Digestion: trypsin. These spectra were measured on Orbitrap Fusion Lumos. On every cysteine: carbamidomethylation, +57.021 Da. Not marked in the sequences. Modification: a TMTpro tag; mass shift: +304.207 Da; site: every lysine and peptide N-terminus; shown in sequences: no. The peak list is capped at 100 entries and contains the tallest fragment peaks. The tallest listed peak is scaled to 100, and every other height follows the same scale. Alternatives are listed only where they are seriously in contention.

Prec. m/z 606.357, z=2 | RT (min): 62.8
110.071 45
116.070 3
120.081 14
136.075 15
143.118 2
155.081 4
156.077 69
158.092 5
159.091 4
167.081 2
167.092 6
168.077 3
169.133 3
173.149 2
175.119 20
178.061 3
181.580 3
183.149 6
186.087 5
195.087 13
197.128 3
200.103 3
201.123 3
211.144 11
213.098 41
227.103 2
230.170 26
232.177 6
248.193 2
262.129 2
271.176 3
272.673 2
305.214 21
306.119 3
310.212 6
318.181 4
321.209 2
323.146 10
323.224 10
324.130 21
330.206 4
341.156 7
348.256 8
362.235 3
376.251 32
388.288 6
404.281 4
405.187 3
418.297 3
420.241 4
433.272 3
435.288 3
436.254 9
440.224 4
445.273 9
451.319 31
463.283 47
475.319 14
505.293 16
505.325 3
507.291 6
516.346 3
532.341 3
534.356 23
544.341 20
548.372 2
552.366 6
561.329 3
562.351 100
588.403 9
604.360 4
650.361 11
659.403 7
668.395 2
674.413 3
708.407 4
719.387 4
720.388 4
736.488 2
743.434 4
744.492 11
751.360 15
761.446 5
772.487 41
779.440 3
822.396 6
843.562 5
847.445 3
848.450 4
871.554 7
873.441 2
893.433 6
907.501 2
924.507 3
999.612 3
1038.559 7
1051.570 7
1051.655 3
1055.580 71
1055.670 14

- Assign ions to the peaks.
  y1 at 156.077, y2 at 213.098, y3 at 341.156, y4 at 440.224, y6 at 650.361, b1 at 376.251, b2 at 463.283, b3 at 562.351, b4 at 659.403, b5 at 772.487, b6 at 871.554, b7 at 999.612, y2-H2O at 195.087, y3-H2O at 323.146, y3-NH3 at 324.130, b2-H2O at 445.273, b3-H2O at 544.341, a1 at 348.256, a2 at 435.288, a3 at 534.356, a5 at 744.492, a6 at 843.562, int(QG-CO) at 158.092, int(VP-CO) at 169.133, int(PL-CO) at 183.149, int(QG) at 186.087, int(VP) at 197.128, int(PL) at 211.144, int(VPL) at 310.212, immonium H at 110.071, cleaved tag at 305.214

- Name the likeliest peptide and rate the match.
  ASVPLVQGH
Reliability: 99%

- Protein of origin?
  Pyridoxal phosphate homeostasis protein (Plpbp, Q9Z2Y8), residues 266 to 274.

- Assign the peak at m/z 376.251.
  It is b1 at m/z 376.251: the first residue (A), charge 1+.

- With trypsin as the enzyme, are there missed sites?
  The peptide contains none.